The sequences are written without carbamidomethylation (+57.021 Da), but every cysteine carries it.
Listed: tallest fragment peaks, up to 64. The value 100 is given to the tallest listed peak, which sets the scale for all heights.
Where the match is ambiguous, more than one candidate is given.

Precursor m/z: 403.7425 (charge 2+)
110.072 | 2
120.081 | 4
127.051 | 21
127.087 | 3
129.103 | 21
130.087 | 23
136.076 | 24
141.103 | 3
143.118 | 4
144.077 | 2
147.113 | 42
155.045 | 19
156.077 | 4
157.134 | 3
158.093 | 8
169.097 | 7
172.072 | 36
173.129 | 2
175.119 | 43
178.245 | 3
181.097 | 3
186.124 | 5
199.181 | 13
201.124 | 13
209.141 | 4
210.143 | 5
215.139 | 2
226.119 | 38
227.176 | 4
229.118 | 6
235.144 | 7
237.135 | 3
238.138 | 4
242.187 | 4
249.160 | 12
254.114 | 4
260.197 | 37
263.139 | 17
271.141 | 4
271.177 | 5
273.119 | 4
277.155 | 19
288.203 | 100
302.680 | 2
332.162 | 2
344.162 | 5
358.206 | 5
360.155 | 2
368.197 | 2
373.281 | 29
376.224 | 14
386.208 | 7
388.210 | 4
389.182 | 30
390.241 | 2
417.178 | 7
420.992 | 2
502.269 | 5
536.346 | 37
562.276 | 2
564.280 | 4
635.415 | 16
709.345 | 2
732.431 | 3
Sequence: GNVYLIK (confident, 99%)
Monoisotopic mass: 805.4698 Da
Error: +0.8 ppm
Cleavages seen: 5 of 6
From protein: SLH domain-containing protein (Moth_2145, Q2RGK4)
Neutral mass: 805.470 Da
Residues whose order the peaks leave open: G1-N2
Fragment assignments: {"129.103": "y1-H2O", "130.087": "y1-NH3", "136.076": "imm Y", "144.077": "a2", "147.113": "y1", "155.045": "b2-NH3", "172.072": "b2", "242.187": "y2-H2O", "254.114": "b3-NH3", "260.197": "y2", "271.141": "b3", "373.281": "y3", "376.224": "internal VYL", "390.241": "internal YLI", "417.178": "b4-NH3", "536.346": "y4", "635.415": "y5", "732.431": "y6-NH3"}

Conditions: The sample was obtained from Moorella thermoacetica ATCC 39073. Experimental condition: strain: ATCC 39073. Proteolysis: trypsin. Setup: Orbitrap Fusion Lumos, HCD.